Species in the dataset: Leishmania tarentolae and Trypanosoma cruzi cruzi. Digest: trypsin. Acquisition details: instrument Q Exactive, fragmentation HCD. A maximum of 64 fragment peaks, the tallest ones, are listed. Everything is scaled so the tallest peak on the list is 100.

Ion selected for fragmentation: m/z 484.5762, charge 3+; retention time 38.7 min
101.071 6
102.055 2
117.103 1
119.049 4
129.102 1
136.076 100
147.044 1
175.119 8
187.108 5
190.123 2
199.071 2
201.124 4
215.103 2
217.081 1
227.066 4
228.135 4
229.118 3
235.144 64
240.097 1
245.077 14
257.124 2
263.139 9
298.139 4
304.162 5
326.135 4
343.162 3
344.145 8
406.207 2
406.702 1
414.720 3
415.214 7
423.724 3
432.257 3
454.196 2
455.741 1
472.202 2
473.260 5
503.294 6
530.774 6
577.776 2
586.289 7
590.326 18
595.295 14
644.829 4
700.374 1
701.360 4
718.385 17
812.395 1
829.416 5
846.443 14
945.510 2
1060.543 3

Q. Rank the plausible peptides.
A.
  YVEDVQQSAKER 99%

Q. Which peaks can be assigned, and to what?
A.
136.076 immonium Y
235.144 a2
590.326 y5
718.385 y6
846.443 y7
245.077 ED internal
595.295 y10++
263.139 b2
175.119 y1
344.145 VED internal
586.289 y10-H2O++
415.214 y7-NH3++
530.774 y9++
503.294 y4
101.071 immonium Q
473.260 y8++
829.416 y7-NH3
304.162 y2
187.108 DV-CO internal
228.135 VQ internal
326.135 VED-H2O internal
227.066 ED-H2O internal
644.829 y11++
201.124 VE-CO internal
701.360 y6-NH3
432.257 y3
414.720 y7-H2O++
343.162 DVQ internal
1060.543 y9
423.724 y7++
229.118 VE internal
945.510 y8
257.124 QQ internal
215.103 DV internal
102.055 immonium E
472.202 EDVQ internal
700.374 y6-H2O
217.081 ED-CO internal